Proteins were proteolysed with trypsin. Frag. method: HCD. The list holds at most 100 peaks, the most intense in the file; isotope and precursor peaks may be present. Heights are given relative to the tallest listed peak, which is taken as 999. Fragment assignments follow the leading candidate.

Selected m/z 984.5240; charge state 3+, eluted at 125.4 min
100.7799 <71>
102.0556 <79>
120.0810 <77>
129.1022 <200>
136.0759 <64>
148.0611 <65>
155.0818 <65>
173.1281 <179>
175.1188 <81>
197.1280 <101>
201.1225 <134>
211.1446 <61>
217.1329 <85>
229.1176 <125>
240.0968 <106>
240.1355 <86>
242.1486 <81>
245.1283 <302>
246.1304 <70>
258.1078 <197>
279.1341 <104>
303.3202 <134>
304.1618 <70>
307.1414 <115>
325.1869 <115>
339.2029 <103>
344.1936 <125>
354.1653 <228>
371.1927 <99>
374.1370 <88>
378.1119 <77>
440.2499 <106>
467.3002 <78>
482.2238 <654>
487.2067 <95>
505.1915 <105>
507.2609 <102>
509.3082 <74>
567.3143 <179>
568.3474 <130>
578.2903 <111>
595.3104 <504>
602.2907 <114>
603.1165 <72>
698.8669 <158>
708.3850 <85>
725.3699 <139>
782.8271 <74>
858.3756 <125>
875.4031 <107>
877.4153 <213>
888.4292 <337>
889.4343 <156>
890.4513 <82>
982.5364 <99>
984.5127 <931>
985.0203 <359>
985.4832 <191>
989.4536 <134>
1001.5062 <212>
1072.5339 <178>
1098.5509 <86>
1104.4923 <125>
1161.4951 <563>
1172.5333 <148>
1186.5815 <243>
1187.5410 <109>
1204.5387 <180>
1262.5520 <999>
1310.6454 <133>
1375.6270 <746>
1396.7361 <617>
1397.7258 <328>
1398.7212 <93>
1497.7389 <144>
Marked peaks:
* 120.0810 = immonium F
* 129.1022 = y1-H2O
* 136.0759 = immonium Y
* 242.1486 = AAV internal
* 245.1283 = y4-H2O^2
* 304.1618 = a3
* 307.1414 = y2
* 325.1869 = b4-CH4SO
* 339.2029 = PAAV internal
* 440.2499 = PAAVT internal
* 507.2609 = y4
* 509.3082 = PLNAL internal
* 578.2903 = y5
* 602.2907 = b6
* 698.8669 = y12^2
* 725.3699 = y6
* 858.3756 = b8-NH3
* 875.4031 = b8
* 888.4292 = y7
* 889.4343 = y7 isotope
* 982.5364 = y18^2
* 984.5127 = prec^3
* 1001.5062 = y8
* 1072.5339 = y9
* 1186.5815 = y10
* 1396.7361 = y12
* 1497.7389 = y13
Plausible peptides:
  LAM[Oxidation]GNVC[Carbamidomethyl]ILKPAAVTPLNALYFASLC[Carbamidomethyl]K (probable, 90%)
Formula: C133H219N33O36S3 | Intensity explained: 37% | Backbone bonds with an ion: 13 of 26 | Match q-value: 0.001 | Peptide ends: one end was not made by the enzyme | Order not shown by the fragments: L1-V6, C7-I8, K10-V14, P16-L17, S24-L25, C26-K27